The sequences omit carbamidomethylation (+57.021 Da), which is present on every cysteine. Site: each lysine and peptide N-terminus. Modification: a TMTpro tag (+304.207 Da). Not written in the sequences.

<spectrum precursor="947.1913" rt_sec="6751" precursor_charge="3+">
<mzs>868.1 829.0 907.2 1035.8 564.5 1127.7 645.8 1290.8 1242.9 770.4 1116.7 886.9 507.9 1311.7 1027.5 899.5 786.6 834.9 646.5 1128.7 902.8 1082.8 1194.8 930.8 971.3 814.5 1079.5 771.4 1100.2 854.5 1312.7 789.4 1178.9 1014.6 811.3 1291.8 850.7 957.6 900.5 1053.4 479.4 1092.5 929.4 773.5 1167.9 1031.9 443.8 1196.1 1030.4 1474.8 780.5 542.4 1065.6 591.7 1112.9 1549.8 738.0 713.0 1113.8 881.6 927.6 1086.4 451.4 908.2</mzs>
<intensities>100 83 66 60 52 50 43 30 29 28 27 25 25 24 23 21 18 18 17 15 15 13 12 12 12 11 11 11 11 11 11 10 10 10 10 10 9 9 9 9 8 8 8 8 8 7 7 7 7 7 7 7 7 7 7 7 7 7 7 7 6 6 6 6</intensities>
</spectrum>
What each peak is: y7 at 770.4, y8 +E at 899.5, y9 +Q at 1027.5, y14 at 1549.8, b4 at 773.5, b5^2 +L at 443.8, b6 +A at 957.6, b6^2 at 479.4, b7 +G at 1014.6, b7^2 at 507.9, b8 +I at 1127.7, b8^2 at 564.5, b9 +Y at 1290.8, b12^2 +PIA at 786.6, b13^2 +Q at 850.7, b14^2 +I at 907.2, b15^2 +Q at 971.3, b16^2 +E at 1035.8, y8-H2O at 881.6, b20-H2O^2 at 1242.9, a3 at 646.5, y7 iso1 at 771.4, y8 iso1 at 900.5, b8 iso1 at 1128.7, b9 iso1 at 1291.8
Possible sequences:
1) QLQVLAGIYPIAQIQEPYTAVGY | 90%
Chemical formula: C127[13C]7H208N28[15N]2O37
Backbone bonds with an ion: 11 of 22
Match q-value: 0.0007
From protein: Guanine nucleotide-binding protein-like 1 (GNL1, P36915)
Location: 424-446
Measured neutral mass: 2838.552 Da
Order taken from the database: Q1-V4, P10-A12, P17-Y23

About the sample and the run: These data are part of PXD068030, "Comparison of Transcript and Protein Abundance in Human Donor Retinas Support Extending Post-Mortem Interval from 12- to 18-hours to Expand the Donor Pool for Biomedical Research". The specimen is from Homo sapiens. Conditions of this sample: material: retina (macular punch inferior to fovea); mixed in multiplex: post-mortem interval 12 h and 18 h, 7 donors; fraction: high pH fraction 32% acetonitrile. Digestion protease: trypsin. Instrument and fragmentation method: Orbitrap Eclipse, CID. Low-resolution MS/MS; allow 0.5 m/z on fragment masses.